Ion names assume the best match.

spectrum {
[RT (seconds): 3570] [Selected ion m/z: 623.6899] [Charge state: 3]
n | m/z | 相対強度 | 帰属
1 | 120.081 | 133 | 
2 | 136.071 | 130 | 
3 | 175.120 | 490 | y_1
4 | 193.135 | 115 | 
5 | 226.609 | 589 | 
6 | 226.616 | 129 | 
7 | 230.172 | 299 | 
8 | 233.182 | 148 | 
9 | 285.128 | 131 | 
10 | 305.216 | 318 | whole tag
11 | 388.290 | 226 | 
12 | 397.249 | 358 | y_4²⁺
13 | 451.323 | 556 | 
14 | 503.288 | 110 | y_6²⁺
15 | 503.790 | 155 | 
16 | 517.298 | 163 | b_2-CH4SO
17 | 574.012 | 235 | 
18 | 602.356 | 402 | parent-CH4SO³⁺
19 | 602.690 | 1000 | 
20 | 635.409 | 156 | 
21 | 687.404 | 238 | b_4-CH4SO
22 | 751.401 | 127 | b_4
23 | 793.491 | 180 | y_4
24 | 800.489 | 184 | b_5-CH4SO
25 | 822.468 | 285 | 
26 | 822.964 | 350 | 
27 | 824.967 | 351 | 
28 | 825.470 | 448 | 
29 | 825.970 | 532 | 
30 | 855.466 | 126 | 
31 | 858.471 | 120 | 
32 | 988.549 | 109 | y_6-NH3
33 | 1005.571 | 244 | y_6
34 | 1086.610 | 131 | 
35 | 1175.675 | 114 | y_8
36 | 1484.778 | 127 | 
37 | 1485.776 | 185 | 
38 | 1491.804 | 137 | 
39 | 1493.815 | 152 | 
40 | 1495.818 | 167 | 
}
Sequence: [+304.2071]-M[+15.9949]EIGLPDEK[+304.2071]GR (0.99)
Modifications: a TMTpro tag on the N-terminus, oxidation on M1 and a TMTpro tag on K9
Molecular formula: C68[13C]14H139N17[15N]4O25S
Theoretical neutral mass: 1868.0323 Da
Matched intensity: 30%
Bonds covered: 5 of 10
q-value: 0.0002
Protein match: Vesicle-fusing ATPase (Nsf, P46460)
Taxon: Mus musculus
Neutral mass: 1868.048 Da

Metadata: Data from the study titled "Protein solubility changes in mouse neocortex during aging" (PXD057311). Sample origin: Mus musculus. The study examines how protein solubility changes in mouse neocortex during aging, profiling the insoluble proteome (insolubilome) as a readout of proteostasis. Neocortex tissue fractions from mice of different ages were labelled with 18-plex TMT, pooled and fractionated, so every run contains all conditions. The sample: run type: fraction series; material: neocortex; fraction: basic pH fraction 64. The enzyme used for digestion was trypsin. Measured on Orbitrap Exploris 480 (HCD).